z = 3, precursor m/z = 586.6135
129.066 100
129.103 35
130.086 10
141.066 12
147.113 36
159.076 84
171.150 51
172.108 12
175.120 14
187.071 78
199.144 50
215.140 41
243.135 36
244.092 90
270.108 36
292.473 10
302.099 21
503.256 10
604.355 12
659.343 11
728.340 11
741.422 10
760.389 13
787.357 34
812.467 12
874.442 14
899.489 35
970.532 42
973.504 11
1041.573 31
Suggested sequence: GADADADTAASAHLASSVK
Probability: 0.99
PTMs: none
Molecular formula: C71H116N22O30
Monoisotopic mass: 1756.8228 Da
Cleavages seen: 9 of 18
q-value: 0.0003
Precursor neutral mass: 1756.819 Da
Fragment ions:
mz,ion
129.066,b2
129.103,y1-H2O
130.086,y1-NH3
147.113,y1
244.092,b3
302.099,internal DAD
604.355,y6
741.422,y7
812.467,y8
899.489,y9
970.532,y10
1041.573,y11

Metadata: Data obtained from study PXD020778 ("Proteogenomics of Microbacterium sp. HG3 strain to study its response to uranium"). organism=Microbacterium sp. Experimental condition: strain: HG3. Digestion of the proteins employed trypsin. The peptides were measured on Q Exactive HF.